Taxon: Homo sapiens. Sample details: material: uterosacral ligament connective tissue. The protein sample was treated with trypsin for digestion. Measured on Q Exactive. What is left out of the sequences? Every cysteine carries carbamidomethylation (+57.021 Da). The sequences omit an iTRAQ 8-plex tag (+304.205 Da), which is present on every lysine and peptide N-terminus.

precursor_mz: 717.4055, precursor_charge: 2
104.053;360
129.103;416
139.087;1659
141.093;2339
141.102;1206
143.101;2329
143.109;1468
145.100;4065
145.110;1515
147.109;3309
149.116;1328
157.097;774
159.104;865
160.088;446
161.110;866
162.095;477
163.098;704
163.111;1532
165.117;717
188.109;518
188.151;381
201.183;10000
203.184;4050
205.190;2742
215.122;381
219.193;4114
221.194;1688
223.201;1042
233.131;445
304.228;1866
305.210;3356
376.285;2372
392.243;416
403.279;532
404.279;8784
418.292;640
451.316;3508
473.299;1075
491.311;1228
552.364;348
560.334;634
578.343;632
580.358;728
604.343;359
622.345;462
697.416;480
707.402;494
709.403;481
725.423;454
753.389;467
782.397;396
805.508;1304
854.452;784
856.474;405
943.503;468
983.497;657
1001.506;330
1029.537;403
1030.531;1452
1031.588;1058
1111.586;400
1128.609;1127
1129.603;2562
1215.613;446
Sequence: VSSFEEK 99%
Mods: only the fixed ones
Elemental formula: C50[13C]14H104N14[15N]2O20
Theoretical neutral mass: 1432.8023 Da
Precursor error: -4.1 ppm
Matched intensity: 29%
Cleavages seen: 6 of 6
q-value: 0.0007
Protein: Malate dehydrogenase, mitochondrial (MDH2, P40926)
Residues: 308-314
Taxon: Homo sapiens
Observed mass: 1432.796 Da
Assigned peaks:
104.053;360 [n/a]
129.103;416 [n/a]
139.087;1659 [n/a]
141.093;2339 [n/a]
141.102;1206 [n/a]
143.101;2329 [n/a]
143.109;1468 [n/a]
145.100;4065 [n/a]
145.110;1515 [n/a]
147.109;3309 [n/a]
149.116;1328 [n/a]
157.097;774 [n/a]
159.104;865 [n/a]
160.088;446 [n/a]
161.110;866 [n/a]
162.095;477 [n/a]
163.098;704 [n/a]
163.111;1532 [n/a]
165.117;717 [n/a]
188.109;518 [n/a]
188.151;381 [n/a]
201.183;10000 [n/a]
203.184;4050 [n/a]
205.190;2742 [n/a]
215.122;381 [n/a]
219.193;4114 [n/a]
221.194;1688 [n/a]
223.201;1042 [n/a]
233.131;445 [n/a]
304.228;1866 [n/a]
305.210;3356 [cleaved tag]
376.285;2372 [a1]
392.243;416 [n/a]
403.279;532 [n/a]
404.279;8784 [b1]
418.292;640 [n/a]
451.316;3508 [y1]
473.299;1075 [b2-H2O]
491.311;1228 [b2]
552.364;348 [n/a]
560.334;634 [b3-H2O]
578.343;632 [b3]
580.358;728 [y2]
604.343;359 [n/a]
622.345;462 [n/a]
697.416;480 [n/a]
707.402;494 [b4-H2O]
709.403;481 [y3]
725.423;454 [n/a]
753.389;467 [n/a]
782.397;396 [n/a]
805.508;1304 [n/a]
854.452;784 [b5]
856.474;405 [y4]
943.503;468 [y5]
983.497;657 [b6]
1001.506;330 [n/a]
1029.537;403 [n/a]
1030.531;1452 [y6]
1031.588;1058 [n/a]
1111.586;400 [n/a]
1128.609;1127 [n/a]
1129.603;2562 [n/a]
1215.613;446 [n/a]